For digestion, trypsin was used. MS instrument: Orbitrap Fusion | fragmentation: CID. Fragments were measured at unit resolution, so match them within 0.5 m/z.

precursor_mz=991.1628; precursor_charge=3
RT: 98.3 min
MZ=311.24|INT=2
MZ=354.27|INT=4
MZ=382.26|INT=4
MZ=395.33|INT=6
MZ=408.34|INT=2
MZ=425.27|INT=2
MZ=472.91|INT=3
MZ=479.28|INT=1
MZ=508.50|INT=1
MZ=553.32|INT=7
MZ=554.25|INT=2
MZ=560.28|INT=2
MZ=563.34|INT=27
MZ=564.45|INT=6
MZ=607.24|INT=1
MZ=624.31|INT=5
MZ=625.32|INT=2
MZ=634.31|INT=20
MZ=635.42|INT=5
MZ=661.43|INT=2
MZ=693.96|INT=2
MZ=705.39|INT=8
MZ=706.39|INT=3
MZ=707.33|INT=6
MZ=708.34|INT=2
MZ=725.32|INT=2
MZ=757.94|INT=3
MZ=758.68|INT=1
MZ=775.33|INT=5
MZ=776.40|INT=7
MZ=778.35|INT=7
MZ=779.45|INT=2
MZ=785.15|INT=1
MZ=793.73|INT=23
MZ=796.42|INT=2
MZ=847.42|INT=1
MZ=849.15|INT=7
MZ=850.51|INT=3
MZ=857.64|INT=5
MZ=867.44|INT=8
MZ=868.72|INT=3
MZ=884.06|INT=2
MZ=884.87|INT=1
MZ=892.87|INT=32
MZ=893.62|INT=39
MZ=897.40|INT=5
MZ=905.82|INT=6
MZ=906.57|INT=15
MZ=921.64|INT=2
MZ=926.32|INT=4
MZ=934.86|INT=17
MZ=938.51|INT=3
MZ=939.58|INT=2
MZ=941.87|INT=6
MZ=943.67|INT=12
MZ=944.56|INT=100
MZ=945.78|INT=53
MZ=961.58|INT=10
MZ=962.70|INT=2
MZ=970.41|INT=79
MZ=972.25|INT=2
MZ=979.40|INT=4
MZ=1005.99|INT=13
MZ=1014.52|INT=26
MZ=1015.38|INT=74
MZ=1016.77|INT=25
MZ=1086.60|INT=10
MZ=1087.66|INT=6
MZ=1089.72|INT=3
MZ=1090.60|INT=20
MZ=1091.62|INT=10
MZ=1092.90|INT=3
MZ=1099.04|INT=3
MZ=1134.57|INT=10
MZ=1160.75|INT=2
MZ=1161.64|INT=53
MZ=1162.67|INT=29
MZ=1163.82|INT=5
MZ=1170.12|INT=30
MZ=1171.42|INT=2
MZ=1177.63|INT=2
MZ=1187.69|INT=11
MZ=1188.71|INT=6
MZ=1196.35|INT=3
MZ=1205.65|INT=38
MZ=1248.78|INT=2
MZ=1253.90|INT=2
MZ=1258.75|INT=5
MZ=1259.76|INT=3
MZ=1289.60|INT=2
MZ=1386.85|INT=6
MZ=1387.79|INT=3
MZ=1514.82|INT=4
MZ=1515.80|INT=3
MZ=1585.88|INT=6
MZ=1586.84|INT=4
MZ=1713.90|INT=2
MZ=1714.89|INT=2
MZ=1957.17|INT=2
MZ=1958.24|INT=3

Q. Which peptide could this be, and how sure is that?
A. [TMT6plex]-QMATNWEAPQQAQATAAPAAAAPAPAAH [very high, 98%]

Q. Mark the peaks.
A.
  395.33 y(4)+
  563.34 y(6)+
  634.31 y(7)+
  705.39 y(8)+
  776.40 y(9)+
  944.56 y(11)+
  472.91 y(11)++
  1086.60 y(13)+
  1187.69 y(14)+
  793.73 y(18)++
  560.28 b(3)+
  661.43 b(4)+
  775.33 b(5)+
  961.58 b(6)+
  1090.60 b(7)+
  1161.64 b(8)+
  1514.82 b(11)+
  892.87 b(14)++
  943.67 b(15)++
  1014.52 b(17)++
  884.06 b(14)-H2O++
  970.41 b(16)-H2O++
  1089.72 b(19)-H2O++
  1160.75 b(21)-H2O++
  934.86 b(15)-H2O++ or b(15)-NH3++
  564.45 y(6)+ isotope
  635.42 y(7)+ isotope
  706.39 y(8)+ isotope
  962.70 b(6)+ isotope
  1087.66 y(13)+ isotope
  1091.62 b(7)+ isotope
  1162.67 b(8)+ isotope
  1188.71 y(14)+ isotope
  1515.80 b(11)+ isotope

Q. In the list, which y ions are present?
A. y4, y6, y7, y8, y9, y11, y13, y14 and y18.